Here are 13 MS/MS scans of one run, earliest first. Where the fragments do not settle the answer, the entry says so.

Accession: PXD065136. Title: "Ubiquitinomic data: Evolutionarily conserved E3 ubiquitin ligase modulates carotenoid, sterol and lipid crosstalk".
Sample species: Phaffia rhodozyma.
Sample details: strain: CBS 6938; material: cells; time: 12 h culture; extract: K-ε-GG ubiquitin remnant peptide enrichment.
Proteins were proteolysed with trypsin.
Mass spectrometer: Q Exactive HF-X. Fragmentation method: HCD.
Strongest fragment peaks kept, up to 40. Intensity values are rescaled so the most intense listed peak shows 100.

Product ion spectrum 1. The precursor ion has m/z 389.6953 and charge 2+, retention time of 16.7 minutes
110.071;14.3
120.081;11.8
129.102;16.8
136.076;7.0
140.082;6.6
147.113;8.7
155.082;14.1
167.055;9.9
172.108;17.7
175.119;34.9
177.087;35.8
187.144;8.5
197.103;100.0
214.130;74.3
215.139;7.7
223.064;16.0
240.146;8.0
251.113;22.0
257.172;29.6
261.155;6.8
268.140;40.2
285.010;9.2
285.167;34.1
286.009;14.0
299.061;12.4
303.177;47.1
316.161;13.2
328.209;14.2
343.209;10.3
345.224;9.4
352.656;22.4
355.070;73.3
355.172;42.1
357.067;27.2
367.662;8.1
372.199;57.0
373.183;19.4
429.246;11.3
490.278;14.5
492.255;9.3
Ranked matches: {"GGSSFAPR": "55%", "anything else": "45%"}
Precursor neutral mass: 777.376 Da
Fragment ions: 175.119 = y1 +R; 343.209 = y3 +AP; 490.278 = y4 +F; 120.081 = imm. F

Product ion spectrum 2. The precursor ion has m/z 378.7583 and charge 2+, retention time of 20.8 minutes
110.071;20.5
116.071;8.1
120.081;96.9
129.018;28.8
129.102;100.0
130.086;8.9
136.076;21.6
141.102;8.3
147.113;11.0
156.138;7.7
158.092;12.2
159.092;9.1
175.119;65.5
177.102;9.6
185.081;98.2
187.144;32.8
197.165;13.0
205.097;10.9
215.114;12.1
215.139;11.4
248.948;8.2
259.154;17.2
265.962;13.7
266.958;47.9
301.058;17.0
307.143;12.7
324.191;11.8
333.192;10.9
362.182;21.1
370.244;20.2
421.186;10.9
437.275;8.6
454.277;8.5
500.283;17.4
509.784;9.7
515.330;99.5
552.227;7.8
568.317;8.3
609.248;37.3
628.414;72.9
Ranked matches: {"KLGALVR": "80%", "anything else": "20%"}
Precursor neutral mass: 755.502 Da
Fragment ions: 175.119 = y1 +R; 515.330 = y5; 628.414 = y6 +L; 370.244 = b4; 158.092 = y1-NH3

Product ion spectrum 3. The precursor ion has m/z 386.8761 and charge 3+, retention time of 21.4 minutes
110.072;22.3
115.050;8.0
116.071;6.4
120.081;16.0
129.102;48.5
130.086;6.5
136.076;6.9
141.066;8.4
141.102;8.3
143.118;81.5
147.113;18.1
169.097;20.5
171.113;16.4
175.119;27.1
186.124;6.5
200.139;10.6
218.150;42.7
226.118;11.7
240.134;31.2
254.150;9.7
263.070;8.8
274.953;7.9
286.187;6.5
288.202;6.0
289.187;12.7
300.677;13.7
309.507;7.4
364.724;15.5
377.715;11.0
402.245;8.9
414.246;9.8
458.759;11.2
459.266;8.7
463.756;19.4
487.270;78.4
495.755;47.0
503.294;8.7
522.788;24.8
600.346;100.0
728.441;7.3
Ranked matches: {"NAALEEDIRK": "50%", "anything else": "50%"}
Precursor neutral mass: 1157.606 Da
Fragment ions: 147.113 = y1 +K; 487.270 = y8^2; 522.788 = y9^2 +A; 129.102 = y1-H2O; 130.086 = y1-NH3; 286.187 = y2-NH3; 200.139 = y3-NH3^2

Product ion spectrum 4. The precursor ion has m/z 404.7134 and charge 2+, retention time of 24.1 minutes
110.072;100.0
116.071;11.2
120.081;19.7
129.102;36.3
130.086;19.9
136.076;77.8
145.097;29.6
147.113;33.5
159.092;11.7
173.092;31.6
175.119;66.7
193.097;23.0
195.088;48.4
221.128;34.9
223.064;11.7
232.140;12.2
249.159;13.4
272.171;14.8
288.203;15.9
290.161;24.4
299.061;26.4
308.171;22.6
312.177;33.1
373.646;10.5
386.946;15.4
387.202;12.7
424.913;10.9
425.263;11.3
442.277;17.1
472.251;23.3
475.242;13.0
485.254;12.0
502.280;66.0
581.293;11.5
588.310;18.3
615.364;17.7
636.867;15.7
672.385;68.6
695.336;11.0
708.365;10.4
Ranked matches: {"LNSEAFK": "65%", "anything else": "35%"}
Precursor neutral mass: 807.412 Da
Fragment ions: 147.113 = y1 +K; 581.293 = y5; 695.336 = y6 +N; 129.102 = y1-H2O; 130.086 = y1-NH3; 120.081 = imm. F

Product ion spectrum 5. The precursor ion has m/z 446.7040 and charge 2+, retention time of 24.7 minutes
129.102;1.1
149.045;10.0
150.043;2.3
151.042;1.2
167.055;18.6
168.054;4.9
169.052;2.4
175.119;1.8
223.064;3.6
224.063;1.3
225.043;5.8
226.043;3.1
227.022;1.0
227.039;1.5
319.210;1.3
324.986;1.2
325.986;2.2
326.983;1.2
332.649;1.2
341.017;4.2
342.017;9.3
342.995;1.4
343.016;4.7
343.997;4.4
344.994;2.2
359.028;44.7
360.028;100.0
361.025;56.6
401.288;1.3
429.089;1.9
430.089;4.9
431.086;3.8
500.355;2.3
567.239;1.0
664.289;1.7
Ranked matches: {"IDPTMC(cam)R": "55%", "anything else": "45%"}
Precursor neutral mass: 891.393 Da
Fragment ions: 175.119 = y1 +R; 567.239 = y4 +TMC(cam); 664.289 = y5 +P; 332.649 = y5^2

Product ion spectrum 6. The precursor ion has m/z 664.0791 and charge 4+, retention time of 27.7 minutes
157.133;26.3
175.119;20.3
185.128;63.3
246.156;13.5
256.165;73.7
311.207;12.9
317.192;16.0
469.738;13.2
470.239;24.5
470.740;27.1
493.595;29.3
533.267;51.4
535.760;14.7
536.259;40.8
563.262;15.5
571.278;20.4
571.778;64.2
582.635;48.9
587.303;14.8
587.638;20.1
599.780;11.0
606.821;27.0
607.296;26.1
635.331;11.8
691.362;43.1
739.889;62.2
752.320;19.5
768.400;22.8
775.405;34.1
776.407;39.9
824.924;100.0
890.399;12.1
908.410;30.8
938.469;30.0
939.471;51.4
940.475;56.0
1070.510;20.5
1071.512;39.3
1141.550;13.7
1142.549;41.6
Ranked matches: no peptide assigned
Precursor neutral mass: 2652.287 Da

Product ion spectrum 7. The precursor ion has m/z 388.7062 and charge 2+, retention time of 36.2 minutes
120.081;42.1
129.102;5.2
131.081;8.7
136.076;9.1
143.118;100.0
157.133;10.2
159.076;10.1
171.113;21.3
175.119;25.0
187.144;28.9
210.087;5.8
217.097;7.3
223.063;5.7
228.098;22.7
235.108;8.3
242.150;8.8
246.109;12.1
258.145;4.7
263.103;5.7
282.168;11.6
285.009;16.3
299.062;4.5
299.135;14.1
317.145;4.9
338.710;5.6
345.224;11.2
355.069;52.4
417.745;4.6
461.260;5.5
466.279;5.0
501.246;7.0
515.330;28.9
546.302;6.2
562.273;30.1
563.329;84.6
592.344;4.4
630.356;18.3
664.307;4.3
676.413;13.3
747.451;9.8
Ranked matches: {"TLGWSGR": "35%", "anything else": "65%"}
Precursor neutral mass: 775.398 Da
Fragment ions: 175.119 = y1 +R; 562.273 = y5; 187.144 = a2

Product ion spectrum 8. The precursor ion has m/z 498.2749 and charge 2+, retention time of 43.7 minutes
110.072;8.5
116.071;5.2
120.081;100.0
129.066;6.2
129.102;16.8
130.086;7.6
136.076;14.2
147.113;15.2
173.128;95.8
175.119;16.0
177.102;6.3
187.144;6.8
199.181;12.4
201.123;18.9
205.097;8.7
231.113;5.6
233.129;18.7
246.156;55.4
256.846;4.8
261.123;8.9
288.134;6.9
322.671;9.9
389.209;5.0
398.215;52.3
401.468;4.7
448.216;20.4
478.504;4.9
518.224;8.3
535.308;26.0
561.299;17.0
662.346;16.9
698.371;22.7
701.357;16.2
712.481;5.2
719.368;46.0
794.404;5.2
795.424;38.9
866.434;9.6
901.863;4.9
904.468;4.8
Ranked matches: {"SLPYSSTIK": "85%", "anything else": "15%"}
Error: +1.7 ppm
From protein: Uncharacterized protein (A0A0F7SM52)
Protein positions: 6-14
Precursor neutral mass: 994.535 Da
Residues whose order the peaks leave open: S1-L2, S5-I8
Fragment ions: 147.113 = y1 +K; 535.308 = y5; 698.371 = y6 +Y; 795.424 = y7 +P; 398.215 = y7^2; 201.123 = b2 +SL; 129.102 = y1-H2O; 130.086 = y1-NH3; 389.209 = y7-H2O^2; 173.128 = a2; 136.076 = imm. Y

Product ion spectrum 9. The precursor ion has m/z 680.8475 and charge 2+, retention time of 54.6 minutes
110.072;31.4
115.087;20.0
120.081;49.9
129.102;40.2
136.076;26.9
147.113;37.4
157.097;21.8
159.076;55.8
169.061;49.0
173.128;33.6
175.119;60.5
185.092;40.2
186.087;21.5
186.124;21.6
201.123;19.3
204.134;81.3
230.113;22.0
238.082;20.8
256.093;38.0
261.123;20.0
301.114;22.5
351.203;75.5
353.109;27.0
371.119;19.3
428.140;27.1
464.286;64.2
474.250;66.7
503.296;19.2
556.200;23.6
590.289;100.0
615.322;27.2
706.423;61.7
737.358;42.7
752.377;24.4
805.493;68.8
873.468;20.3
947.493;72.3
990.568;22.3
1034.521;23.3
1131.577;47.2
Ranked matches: {"SAAPSPLFPSSSGR": "98%"}
Error: +1.6 ppm
From protein: Transmembrane protein (A0A0F7SLC6)
Protein positions: 202-215
Precursor neutral mass: 1359.680 Da
Residues whose order the peaks leave open: S1-A2, P6-L7, P9-G13
Fragment ions: 175.119 = y1 +R; 590.289 = y6; 737.358 = y7 +F; 947.493 = y9 +PL; 474.250 = y9^2; 1034.521 = y10 +S; 1131.577 = y11 +P; 159.076 = b2 +SA; 230.113 = b3 +A; 120.081 = imm. F

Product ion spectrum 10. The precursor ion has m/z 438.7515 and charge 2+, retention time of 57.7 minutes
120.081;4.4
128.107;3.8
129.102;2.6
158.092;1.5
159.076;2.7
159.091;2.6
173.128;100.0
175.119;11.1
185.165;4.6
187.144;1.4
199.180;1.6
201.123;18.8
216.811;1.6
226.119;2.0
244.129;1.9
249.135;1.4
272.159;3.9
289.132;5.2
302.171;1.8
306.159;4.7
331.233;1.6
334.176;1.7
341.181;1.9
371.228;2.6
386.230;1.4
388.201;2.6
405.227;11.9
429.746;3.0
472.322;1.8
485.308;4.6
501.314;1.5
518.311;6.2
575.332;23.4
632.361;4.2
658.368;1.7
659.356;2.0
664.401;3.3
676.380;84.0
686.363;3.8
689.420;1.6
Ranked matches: {"SITGLVMR": "98%"}
Error: -1.6 ppm
From protein: Phosphoribosylformylglycinamidine synthase (A0A0F7SFA4)
Protein positions: 773-780
Precursor neutral mass: 875.488 Da
Residues whose order the peaks leave open: S1-I2
Fragment ions: 175.119 = y1 +R; 306.159 = y2 +M; 405.227 = y3 +V; 518.311 = y4 +L; 575.332 = y5 +G; 676.380 = y6 +T; 201.123 = b2 +SI; 302.171 = b3 +T; 158.092 = y1-NH3; 289.132 = y2-NH3; 388.201 = y3-NH3; 658.368 = y6-H2O; 659.356 = y6-NH3; 386.230 = y7-H2O^2; 341.181 = b4-H2O; 173.128 = a2; 429.746 = parent-H2O^2; 159.076 = internal-TG; 272.159 = internal-ITG; 371.228 = internal-TGLV

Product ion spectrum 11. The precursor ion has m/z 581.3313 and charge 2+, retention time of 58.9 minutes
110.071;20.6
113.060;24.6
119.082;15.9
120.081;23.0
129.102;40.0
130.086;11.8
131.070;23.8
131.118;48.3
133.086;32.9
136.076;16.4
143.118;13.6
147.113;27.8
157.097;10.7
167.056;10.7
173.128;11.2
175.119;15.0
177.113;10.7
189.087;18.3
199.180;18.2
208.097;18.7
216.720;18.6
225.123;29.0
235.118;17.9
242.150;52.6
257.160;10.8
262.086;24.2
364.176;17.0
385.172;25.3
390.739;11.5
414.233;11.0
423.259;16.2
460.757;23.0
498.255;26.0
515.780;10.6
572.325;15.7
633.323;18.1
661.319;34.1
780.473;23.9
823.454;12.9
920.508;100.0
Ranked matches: {"IQPSEAIYLK": "75%", "anything else": "25%"}
Precursor neutral mass: 1160.648 Da
Fragment ions: 147.113 = y1 +K; 423.259 = y3 +YL; 823.454 = y7; 920.508 = y8 +P; 460.757 = y8^2; 242.150 = b2 +IQ; 129.102 = y1-H2O; 130.086 = y1-NH3; 515.780 = y9-H2O^2; 225.123 = b2-NH3; 572.325 = parent-H2O^2; 385.172 = internal-PSEA; 498.255 = internal-PSEAI; 661.319 = internal-PSEAIY; 136.076 = imm. Y

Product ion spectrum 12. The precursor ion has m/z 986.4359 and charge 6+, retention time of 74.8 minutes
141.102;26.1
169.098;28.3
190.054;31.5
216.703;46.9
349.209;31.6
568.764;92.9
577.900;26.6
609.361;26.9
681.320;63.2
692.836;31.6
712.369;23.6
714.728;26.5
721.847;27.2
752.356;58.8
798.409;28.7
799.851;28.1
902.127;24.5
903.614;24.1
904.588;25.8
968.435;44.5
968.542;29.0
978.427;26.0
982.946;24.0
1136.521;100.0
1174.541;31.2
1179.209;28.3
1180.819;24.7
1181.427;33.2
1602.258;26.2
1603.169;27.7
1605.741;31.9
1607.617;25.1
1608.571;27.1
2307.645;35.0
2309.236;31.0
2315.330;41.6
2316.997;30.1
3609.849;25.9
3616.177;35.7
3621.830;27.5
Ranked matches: unidentified
Precursor neutral mass: 5912.572 Da

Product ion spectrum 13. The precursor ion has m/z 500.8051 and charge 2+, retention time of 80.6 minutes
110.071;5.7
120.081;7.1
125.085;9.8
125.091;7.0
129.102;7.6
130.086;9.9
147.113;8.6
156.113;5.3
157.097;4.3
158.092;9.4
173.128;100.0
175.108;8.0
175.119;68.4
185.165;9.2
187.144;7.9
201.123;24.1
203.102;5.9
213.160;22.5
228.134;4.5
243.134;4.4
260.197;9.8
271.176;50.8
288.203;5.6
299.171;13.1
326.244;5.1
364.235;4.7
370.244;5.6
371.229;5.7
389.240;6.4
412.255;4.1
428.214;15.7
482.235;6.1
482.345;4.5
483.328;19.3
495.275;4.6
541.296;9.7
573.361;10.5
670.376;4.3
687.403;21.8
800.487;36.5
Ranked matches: {"SIINALEIK": "95%"}
Error: -0.8 ppm
From protein: Thioredoxin-like fold (A0A0F7SEX3)
Protein positions: 64-72
Precursor neutral mass: 999.596 Da
Residues whose order the peaks leave open: S1-I2, A5-L6
Fragment ions: 147.113 = y1 +K; 260.197 = y2 +I; 389.240 = y3 +E; 573.361 = y5 +AL; 687.403 = y6 +N; 800.487 = y7 +I; 201.123 = b2 +SI; 129.102 = y1-H2O; 130.086 = y1-NH3; 371.229 = y3-H2O; 670.376 = y6-NH3; 173.128 = a2; 228.134 = internal-IN; 243.134 = internal-LE; 299.171 = internal-INA; 412.255 = internal-IINA; 428.214 = internal-NALE